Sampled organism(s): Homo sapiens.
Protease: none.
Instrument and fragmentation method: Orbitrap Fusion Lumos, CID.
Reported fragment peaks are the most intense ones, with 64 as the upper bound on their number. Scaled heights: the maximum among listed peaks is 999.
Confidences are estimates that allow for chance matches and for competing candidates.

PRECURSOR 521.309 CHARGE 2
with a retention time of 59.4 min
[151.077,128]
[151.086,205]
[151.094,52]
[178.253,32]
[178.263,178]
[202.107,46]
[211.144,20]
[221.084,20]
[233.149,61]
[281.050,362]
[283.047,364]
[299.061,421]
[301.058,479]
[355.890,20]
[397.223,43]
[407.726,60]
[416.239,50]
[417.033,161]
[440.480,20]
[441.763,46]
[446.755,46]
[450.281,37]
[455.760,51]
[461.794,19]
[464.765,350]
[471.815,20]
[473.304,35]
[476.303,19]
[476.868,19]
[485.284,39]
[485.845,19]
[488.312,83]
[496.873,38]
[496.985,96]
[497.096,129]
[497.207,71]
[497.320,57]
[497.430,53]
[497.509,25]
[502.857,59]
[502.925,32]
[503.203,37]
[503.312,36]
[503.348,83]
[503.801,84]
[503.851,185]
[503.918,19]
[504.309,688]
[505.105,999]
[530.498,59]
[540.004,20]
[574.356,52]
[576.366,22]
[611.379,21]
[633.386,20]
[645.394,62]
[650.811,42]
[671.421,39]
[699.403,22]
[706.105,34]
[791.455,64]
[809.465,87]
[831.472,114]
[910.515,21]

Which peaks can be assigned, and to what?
[(211.144, "b2"), (233.149, "y2"), (397.223, "b3"), (407.726, "y7-17^2+"), (416.239, "y7^2+"), (446.755, "b8-18^2+"), (455.760, "b8^2+"), (464.765, "y8^2+"), (574.356, "y5"), (645.394, "y6"), (791.455, "b7-18"), (809.465, "b7"), (831.472, "y7"), (910.515, "b8")]

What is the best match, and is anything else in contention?
1. LPWANKVTI - 99%

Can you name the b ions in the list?
b2, b3, b7 and b8.

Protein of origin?
Fibrocystin-L (PKHD1L1, Q86WI1), residues 1592 to 1600.